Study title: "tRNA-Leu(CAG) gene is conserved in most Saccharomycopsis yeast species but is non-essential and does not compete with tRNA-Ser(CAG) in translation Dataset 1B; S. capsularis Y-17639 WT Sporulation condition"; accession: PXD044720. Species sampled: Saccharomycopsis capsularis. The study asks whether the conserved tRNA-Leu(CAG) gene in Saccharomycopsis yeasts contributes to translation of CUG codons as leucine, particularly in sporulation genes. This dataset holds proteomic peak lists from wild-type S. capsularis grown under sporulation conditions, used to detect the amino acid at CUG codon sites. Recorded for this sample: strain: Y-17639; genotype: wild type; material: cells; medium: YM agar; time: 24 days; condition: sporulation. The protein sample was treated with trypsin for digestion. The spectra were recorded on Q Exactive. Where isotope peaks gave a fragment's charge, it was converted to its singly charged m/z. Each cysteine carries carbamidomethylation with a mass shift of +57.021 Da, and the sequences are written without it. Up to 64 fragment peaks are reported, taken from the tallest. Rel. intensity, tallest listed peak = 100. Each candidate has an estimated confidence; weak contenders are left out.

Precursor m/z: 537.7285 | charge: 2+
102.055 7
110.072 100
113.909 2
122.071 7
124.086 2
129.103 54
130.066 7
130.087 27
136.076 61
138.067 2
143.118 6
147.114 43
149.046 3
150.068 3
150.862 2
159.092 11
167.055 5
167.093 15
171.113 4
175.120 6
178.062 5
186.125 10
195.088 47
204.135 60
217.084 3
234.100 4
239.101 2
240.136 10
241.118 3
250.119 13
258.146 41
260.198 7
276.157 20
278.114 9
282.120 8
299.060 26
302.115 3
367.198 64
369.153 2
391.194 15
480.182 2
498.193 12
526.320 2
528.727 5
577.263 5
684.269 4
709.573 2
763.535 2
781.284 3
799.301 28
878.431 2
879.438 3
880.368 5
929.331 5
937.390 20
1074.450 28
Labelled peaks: 147.114 y1 +K, 276.157 y2 +E, 577.263 y4 +WN(+0.98), 880.368 y7 +SSE, 937.390 y8 +G, 195.088 b2 +HG, 282.120 b3 +S, 369.153 b4 +S, 498.193 b5 +E, 684.269 b6 +W, 799.301 b7 +N(+0.98), 129.103 y1-H2O, 130.087 y1-NH3, 258.146 y2-H2O, 480.182 b5-H2O, 781.284 b7-H2O, 167.093 a2, 528.727 precursor-H2O²⁺, 1074.450 precursor, 302.115 internal WN(+0.98), 102.055 Imm-E, 110.072 Imm-H, 159.092 Imm-W
Potential peptides:
#1 HGSSEWN(+0.98)EK (99%)
Molecular formula: C45H63N13O18; Explained intensity: 58%; Source protein: phosphoglycerate mutase (2,3-diphosphoglycerate-dependent) (DASC09_027150, A0AAV5QM16); Location: 10-18